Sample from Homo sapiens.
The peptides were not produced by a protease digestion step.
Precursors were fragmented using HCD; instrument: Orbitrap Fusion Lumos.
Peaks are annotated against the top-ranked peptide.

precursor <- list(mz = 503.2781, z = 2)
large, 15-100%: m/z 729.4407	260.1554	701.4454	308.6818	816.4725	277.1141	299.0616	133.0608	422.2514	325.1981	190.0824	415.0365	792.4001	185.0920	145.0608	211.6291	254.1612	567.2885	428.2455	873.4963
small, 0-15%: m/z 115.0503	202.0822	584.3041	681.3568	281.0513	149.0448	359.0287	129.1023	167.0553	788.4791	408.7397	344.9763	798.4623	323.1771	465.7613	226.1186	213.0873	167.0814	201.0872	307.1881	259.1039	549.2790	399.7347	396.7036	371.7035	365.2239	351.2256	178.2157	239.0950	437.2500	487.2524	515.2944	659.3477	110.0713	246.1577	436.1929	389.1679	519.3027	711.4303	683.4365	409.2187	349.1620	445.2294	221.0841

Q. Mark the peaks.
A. b(7)+ 729.4407; b(5)++ 260.1554; a(7)+ 701.4454; b(6)++ 308.6818; b(8)+ 816.4725; y(4)+ 277.1141; y(2)+ 133.0608; b(4)+ 422.2514; b(3)+ 325.1981; y(3)+ 190.0824; int SG 145.0608; b(2)+ 254.1612; b(9)-H2O++ 428.2455; b(9)+ 873.4963; y(2)-H2O+ 115.0503; int SGG 202.0822; y(7)+ 584.3041; y(8)+ 681.3568; a(8)+ 788.4791; b(8)++ 408.7397; b(8)-H2O+ 798.4623; b(10)++ 465.7613; b(3)-H2O+ 307.1881; y(4)-H2O+ 259.1039; b(8)-H2O++ 399.7347; b(7)++ 365.2239; b(9)++ 437.2500; y(6)+ 487.2524; b(5)+ 519.3027; b(7)-H2O+ 711.4303

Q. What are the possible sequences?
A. RPAPPPISGGG
Confidence in the match: 99%

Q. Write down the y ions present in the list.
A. y2, y3, y4, y6, y7 and y8.